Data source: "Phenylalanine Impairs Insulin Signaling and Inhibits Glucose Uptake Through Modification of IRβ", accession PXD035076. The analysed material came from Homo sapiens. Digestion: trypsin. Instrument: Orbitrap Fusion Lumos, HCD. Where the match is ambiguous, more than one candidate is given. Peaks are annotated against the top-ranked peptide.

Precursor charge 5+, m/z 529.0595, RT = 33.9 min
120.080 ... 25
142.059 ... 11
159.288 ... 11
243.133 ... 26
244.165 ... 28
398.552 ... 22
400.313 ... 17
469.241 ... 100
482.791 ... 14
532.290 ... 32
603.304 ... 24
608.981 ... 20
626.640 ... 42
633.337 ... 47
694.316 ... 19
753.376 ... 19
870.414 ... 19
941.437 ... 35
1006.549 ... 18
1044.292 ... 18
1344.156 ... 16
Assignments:
y2: 244.165
y8 2+: 469.241
y16 3+: 626.640
b4: 532.290
b5: 633.337
b2-NH3 2+: 120.080
int EI: 243.133
int PSEKDH: 694.316
ID: VREFTMAEIEHFVDPSEKDHPK
Reliability: 90%
Not ruled out: none close
Mods: none | Elemental formula: C117H177N31O37S | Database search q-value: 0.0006 | Protein match: Glycine--tRNA ligase (GARS1, P41250) | Location: 343-364 | Taxon: Homo sapiens